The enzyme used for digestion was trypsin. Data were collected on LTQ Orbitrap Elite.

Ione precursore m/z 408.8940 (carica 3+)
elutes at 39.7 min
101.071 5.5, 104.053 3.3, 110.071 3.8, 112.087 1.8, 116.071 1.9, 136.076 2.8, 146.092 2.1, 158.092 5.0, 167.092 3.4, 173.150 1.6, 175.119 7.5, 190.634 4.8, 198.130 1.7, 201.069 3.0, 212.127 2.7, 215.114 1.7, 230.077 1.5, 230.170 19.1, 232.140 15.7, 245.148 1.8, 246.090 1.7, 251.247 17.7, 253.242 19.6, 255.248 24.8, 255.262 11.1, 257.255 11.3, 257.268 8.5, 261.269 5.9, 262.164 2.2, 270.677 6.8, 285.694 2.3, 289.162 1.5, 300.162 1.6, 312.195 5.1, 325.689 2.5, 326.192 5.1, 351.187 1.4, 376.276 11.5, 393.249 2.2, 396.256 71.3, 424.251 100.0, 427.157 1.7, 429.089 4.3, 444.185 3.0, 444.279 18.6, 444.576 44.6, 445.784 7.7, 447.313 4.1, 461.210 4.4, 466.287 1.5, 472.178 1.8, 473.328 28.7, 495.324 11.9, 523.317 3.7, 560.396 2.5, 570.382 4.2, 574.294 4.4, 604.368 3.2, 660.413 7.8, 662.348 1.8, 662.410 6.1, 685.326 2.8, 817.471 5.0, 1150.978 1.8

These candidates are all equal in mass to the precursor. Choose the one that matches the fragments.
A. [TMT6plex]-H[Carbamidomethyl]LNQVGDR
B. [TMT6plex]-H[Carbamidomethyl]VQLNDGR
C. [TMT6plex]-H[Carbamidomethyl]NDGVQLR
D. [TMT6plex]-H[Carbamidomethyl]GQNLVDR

The answer is B, [TMT6plex]-H[Carbamidomethyl]VQLNDGR. The b and y ions that match come to 4 for A, 8 for B, 2 for C and 2 for D.

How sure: 90%
Peak annotations: 424.251 b1, 396.256 a1, 230.170 intact tag, 232.140 y2, 495.324 a2, 175.119 y1, 101.071 Imm-Q, 326.192 b3^2, 158.092 y1-NH3, 574.294 y5, 461.210 y4, 110.071 Imm-H, 523.317 b2, 444.185 y4-NH3, 685.326 y6-NH3, 262.164 b2^2, 112.087 Imm-R-NH3, 215.114 y2-NH3, 230.077 int(ND)